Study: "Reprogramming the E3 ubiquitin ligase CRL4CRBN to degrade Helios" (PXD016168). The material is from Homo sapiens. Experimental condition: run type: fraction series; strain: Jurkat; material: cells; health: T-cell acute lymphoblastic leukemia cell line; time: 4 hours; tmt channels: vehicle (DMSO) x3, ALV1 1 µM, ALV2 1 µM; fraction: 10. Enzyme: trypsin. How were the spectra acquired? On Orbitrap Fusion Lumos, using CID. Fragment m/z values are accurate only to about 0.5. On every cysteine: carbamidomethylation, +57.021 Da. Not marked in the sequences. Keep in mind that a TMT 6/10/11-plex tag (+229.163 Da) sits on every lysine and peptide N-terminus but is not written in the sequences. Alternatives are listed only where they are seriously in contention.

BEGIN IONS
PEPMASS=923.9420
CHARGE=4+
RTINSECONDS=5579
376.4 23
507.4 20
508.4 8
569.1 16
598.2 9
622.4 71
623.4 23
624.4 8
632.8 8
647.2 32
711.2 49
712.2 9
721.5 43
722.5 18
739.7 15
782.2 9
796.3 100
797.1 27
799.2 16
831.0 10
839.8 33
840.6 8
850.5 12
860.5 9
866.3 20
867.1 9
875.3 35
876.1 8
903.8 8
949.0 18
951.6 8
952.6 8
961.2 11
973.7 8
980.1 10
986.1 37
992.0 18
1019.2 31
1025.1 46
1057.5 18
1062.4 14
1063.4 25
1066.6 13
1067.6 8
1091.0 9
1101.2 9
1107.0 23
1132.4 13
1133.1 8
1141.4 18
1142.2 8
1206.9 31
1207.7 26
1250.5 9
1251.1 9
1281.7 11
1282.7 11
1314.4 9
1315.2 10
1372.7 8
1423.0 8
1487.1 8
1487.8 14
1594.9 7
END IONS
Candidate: QLPGSHSEAGVQGLSAGDDSGTMSQDTEVDMK (prob. 99%)
Elemental formula: C145[13C]8H248N40[15N]2O59S2 | Monoisotopic mass: 3691.7347 Da | Mass error: +1.1 ppm | Organism: Homo sapiens | Measured neutral mass: 3691.739 Da | Order taken from the database: Q1-H6, S7-A9, G10-V11, D19-S20, S24-Q25
Peaks accounted for: 376.4 y1, 507.4 y2, 508.4 y2 M+1, 569.1 b9++, 622.4 y3, 623.4 y3 M+1, 647.2 b11++, 711.2 b12++, 721.5 y4, 722.5 y4 M+1, 739.7 b13++, 796.3 b14++, 839.8 b15++, 850.5 y5, 866.3 b16-H2O++, 875.3 b16++, 903.8 b17++, 951.6 y6, 961.2 b18++, 1062.4 b20++, 1066.6 y7, 1067.6 y7 M+1, 1091.0 b21++, 1141.4 b22++, 1206.9 b23++, 1250.5 b24++ or y22++, 1281.7 y9, 1282.7 y9 M+1, 1314.4 b25++, 1423.0 y26++, 1487.1 b28++